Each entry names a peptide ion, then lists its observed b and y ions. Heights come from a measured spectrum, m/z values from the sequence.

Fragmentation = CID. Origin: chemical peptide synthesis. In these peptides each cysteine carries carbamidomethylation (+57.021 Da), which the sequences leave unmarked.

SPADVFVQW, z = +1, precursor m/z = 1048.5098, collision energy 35
961.478;8 (y8+)
864.425;6 (y7+)
844.420;100 (b8+)
716.361;77 (b7+)
678.361;6 (y5+)
617.293;32 (b6+)
579.293;12 (y4+)
470.225;17 (b5+)
371.156;12 (b4+)
333.156;5 (y2+)

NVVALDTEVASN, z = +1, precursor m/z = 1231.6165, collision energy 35
1099.563;83 (b11+)
1018.505;2 (y10+)
1012.531;100 (b10+)
941.494;64 (b9+)
919.437;3 (y9+)
842.425;31 (b8+)
735.316;2 (y7+)
713.383;9 (b7+)
612.335;9 (b6+)
497.308;5 (b5+)
384.224;3 (b4+)

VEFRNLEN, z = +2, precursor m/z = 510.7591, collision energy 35
921.442;3 (y7+)
888.457;100 (b7+)
792.400;63 (y6+)
759.415;32 (b6+)
646.331;5 (b5+)
645.331;6 (y5+)
532.288;6 (b4+)
489.230;10 (y4+)
461.225;6 (y7++)
444.732;36 (b7++)
396.704;4 (y6++)
380.211;3 (b6++)
376.187;4 (b3+)
375.187;2 (y3+)
262.103;9 (y2+)
229.118;30 (b2+)

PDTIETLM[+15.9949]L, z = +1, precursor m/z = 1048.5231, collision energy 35
917.428;84 (b8+)
836.443;6 (y7+)
770.393;100 (b7+)
735.396;6 (y6+)
657.309;66 (b6+)
622.312;26 (y5+)
556.261;86 (b5+)
493.269;8 (y4+)
427.219;14 (b4+)
314.135;20 (b3+)

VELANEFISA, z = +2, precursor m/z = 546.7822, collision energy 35
1003.509;8 (b9+)
916.477;100 (b8+)
803.393;17 (b7+)
680.325;17 (y6+)
656.325;83 (b6+)
566.282;17 (y5+)
527.282;25 (b5+)
437.239;83 (y4+)
413.239;8 (b4+)
290.171;17 (y3+)
177.087;33 (y2+)

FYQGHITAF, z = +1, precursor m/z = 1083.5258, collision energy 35
936.457;3 (y8+)
918.447;86 (b8+)
847.410;31 (b7+)
773.394;7 (y7+)
746.362;100 (b6+)
645.336;6 (y6+)
633.278;27 (b5+)
588.314;5 (y5+)
496.219;1 (b4+)
451.255;1 (y4+)

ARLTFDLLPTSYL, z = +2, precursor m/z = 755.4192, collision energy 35
1215.673;6 (b11+)
1128.641;5 (b10+)
930.541;100 (b8+)
921.493;1 (y8+)
817.457;12 (b7+)
806.466;1 (y7+)
704.373;10 (b6+)
693.382;12 (y6+)
689.872;15 (b12++)
608.340;2 (b11++)
589.346;2 (b5+)
580.298;84 (y5+)
382.197;1 (y3+)
295.165;3 (y2+)

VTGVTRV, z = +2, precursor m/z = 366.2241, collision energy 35
632.373;11 (y6+)
614.362;3 (b6+)
531.325;100 (y5+)
474.303;3 (y4+)
375.235;14 (y3+)
357.213;85 (b4+)
316.690;4 (y6++)
307.685;6 (b6++)
274.187;1 (y2+)
201.123;45 (b2+)

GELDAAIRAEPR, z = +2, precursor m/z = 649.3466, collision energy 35
1123.574;2 (b11+)
1026.521;100 (b10+)
998.538;8 (y9+)
897.479;3 (b9+)
826.442;3 (b8+)
812.474;1 (y7+)
628.353;5 (y5+)
620.836;8 (y11++)
562.291;1 (b11++)
557.257;9 (b6+)
556.315;17 (y10++)
513.764;1 (b10++)
499.773;3 (y9++)
472.251;4 (y4+)
442.259;34 (y8++)
401.214;2 (y3+)
272.172;55 (y2+)

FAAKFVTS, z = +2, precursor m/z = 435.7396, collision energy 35
765.429;38 (b7+)
723.404;8 (y7+)
664.382;31 (b6+)
652.366;92 (y6+)
581.329;12 (y5+)
418.245;100 (b4+)
383.218;27 (b7++)
362.205;4 (y7++)
290.150;8 (b3+)
219.113;42 (b2+)
207.098;15 (y2+)